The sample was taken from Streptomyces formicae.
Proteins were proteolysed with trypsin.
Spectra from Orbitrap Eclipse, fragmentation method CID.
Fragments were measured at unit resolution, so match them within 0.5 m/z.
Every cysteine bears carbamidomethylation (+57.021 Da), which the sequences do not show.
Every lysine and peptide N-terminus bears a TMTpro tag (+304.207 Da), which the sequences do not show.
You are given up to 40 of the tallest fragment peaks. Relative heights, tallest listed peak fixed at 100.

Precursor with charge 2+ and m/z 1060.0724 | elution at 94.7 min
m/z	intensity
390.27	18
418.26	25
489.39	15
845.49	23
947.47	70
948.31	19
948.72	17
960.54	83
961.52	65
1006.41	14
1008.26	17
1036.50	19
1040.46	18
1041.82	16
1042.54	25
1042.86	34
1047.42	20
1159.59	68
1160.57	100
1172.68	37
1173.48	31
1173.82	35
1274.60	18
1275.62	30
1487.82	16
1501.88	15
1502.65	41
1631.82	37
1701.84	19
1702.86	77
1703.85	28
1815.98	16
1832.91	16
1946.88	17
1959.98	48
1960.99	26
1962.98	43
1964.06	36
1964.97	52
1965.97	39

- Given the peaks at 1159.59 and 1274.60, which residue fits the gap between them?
  Difference 115.01, in line with aspartate (D) (residue mass 115.03).

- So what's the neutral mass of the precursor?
  That works out to 2118.130 Da: (m/z − 1.00728) × 2.

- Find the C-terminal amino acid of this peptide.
  Arginine [R].

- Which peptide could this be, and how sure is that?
  LAENIDLVWQTDELR, probability 0.99

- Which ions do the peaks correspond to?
  a1 = 390.27 | b1 = 418.26 | b2 = 489.39 | b5 = 845.49 | y7 = 947.47 | y7 M+1 = 948.31 | b6 = 960.54 | b6 M+1 = 961.52 | y9 = 1159.59 | b8 = 1172.68 | b8 M+1 = 1173.48 | y10 = 1274.60 | y12 = 1501.88 | y14 = 1701.84 | b12 = 1702.86 | b12 M+1 = 1703.85